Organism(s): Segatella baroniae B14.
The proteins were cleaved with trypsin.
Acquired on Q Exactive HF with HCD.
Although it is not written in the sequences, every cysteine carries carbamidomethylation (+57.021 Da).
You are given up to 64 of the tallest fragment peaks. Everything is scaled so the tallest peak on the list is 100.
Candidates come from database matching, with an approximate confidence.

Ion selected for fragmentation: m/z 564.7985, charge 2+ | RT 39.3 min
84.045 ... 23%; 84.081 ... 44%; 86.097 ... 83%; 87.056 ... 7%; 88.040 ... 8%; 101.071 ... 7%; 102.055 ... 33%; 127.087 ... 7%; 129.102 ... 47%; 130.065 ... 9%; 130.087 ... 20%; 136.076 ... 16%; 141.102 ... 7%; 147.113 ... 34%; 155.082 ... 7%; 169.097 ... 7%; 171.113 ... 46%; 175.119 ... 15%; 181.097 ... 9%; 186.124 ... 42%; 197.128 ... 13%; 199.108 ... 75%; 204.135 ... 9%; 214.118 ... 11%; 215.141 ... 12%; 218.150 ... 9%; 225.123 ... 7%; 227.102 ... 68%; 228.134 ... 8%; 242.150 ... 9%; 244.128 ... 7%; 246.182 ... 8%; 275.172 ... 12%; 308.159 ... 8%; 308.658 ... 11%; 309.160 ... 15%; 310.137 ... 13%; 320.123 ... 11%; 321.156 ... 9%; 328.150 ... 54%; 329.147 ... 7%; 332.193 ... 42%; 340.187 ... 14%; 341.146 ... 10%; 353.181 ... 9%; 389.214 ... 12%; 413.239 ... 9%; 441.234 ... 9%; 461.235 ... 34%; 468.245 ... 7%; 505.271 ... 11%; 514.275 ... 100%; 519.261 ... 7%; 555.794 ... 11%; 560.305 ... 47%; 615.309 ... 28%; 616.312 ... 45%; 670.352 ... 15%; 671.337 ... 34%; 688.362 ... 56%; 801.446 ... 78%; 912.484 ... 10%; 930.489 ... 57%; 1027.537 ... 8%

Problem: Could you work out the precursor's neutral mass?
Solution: It is 1127.582 Da, since (m/z − 1.00728) × 2 gives that value.

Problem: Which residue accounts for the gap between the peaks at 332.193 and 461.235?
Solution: The separation is 129.042, consistent with glutamate (E) at residue mass 129.043.

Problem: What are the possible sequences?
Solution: TPEIQVEGGAK (0.99)

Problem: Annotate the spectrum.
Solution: 147.11 [y1] | 218.15 [y2] | 275.17 [y3] | 332.19 [y4] | 461.24 [y5] | 560.31 [y6] | 688.36 [y7] | 801.45 [y8] | 930.49 [y9] | 1027.54 [y10] | 514.28 [y10++] | 199.11 [b2] | 328.15 [b3] | 441.23 [b4] | 129.10 [y1-H2O] | 130.09 [y1-NH3] | 670.35 [y7-H2O] | 671.34 [y7-NH3] | 912.48 [y9-H2O] | 505.27 [y10-H2O++] | 181.10 [b2-H2O] | 310.14 [b3-H2O] | 171.11 [a2] | 413.24 [a4] | 555.79 [p-H2O++] | 227.10 [PE internal] | 228.13 [QV internal] | 242.15 [IQ internal] | 340.19 [PEI internal] | 468.25 [PEIQ internal] | 84.05 [Imm-E-H2O] | 84.08 [Imm-K-NH3] | 86.10 [Imm-L/I] | 101.07 [Imm-Q] | 102.06 [Imm-E]